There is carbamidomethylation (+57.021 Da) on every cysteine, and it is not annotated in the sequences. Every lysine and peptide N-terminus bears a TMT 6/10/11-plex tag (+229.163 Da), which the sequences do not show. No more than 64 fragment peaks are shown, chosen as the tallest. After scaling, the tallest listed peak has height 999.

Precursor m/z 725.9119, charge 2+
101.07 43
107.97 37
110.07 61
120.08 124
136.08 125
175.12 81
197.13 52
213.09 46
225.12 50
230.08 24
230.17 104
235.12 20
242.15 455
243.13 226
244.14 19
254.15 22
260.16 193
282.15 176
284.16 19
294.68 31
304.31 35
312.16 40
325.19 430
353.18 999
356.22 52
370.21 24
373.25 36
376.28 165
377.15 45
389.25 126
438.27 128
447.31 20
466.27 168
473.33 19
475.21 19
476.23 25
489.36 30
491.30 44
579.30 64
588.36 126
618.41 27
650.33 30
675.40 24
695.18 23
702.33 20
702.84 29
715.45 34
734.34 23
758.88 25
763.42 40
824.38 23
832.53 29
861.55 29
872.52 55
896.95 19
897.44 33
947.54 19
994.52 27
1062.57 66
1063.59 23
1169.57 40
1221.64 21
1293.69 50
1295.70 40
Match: SFDALLADLTR
Probability: 90%
Molecular formula: C62[13C]4H108N15[15N]O20 | Explained intensity: 13% | Bond coverage: 6 of 10 | Observed mass: 1449.809 Da | Order not fixed by the main ion series: S1-D3, L6-A7, L9-T10
Peak identities: 120.08 imm(F) | 175.12 y1 | 230.17 intact tag | 389.25 y3 | 579.30 b3 | 650.33 b4 | 763.42 b5 | 872.52 y8 | 947.54 b7 | 1062.57 b8

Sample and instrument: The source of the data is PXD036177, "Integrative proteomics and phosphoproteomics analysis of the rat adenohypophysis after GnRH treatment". The sample was prepared from Rattus norvegicus. Protease: trypsin. MS/MS on Q Exactive HF, fragmentation by HCD.